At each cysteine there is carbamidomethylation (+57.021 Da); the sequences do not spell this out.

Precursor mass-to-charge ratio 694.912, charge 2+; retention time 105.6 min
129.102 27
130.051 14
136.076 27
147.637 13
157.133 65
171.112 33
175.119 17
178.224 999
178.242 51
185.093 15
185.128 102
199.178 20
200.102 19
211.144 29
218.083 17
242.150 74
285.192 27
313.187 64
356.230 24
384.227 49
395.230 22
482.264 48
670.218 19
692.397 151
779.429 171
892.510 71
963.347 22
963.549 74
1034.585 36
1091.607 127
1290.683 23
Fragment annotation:
y3 395.23
y4 482.26
y6 692.40
y7 779.43
y8 892.51
y9 963.55
y10 1034.59
y11 1091.61
b2 185.13
y1-H2O 129.10
a2 157.13
internal-GAA 200.10
internal-AIG 242.15
internal-AIGA 313.19
Best hit: IAIGAAISPLSTFK (confidence 99%)
PTMs: none | Chemical formula: C65H109N15O18 | Monoisotopic mass: 1387.8075 Da | Order not fixed by the main ion series: I1-A2, P9-L10, T12-K14

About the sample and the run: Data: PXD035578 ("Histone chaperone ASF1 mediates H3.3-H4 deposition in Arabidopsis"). Biological source: Arabidopsis thaliana. The study asks whether the Arabidopsis histone chaperone ASF1 works with the HIRA (H3.3) or CAF-1 (H3.1) deposition pathway. Immunoprecipitation-mass spectrometry of tagged ASF1A and ASF1B from inflorescences identified interacting proteins, alongside genetic, chromatin and transcriptomic analyses of asf1 mutants. The sample: strain: Col-0; method: IP-MS, 140 min gradient, Orbitrap. The digestion used trypsin. The data were collected using HCD fragmentation.